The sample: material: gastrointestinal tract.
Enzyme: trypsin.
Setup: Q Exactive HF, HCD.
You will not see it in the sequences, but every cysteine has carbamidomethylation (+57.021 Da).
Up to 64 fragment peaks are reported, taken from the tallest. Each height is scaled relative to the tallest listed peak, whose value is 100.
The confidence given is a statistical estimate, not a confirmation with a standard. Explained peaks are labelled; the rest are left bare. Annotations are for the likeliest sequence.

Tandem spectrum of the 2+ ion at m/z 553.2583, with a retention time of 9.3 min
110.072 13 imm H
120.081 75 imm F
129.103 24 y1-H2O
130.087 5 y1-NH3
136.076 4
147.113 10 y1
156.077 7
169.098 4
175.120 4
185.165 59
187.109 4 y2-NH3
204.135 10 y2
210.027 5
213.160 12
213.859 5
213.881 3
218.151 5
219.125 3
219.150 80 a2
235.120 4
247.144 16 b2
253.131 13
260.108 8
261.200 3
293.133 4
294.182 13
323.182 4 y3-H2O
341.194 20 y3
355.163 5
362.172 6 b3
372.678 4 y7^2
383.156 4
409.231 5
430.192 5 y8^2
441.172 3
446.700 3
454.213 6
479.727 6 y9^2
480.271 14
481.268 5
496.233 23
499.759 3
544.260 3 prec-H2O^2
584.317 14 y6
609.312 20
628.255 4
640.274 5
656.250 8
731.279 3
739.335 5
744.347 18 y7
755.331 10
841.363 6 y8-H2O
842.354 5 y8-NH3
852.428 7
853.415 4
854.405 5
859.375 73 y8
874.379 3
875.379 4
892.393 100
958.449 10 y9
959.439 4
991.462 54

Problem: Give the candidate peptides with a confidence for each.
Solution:
1) FVDCGSVHGK: confident

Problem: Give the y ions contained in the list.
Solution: y1, y2, y3, y6, y7, y8 and y9.

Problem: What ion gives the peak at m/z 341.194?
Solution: m/z: 341.194 | Ion: y3 | Description: the last 3 residues (HGK), charge 1+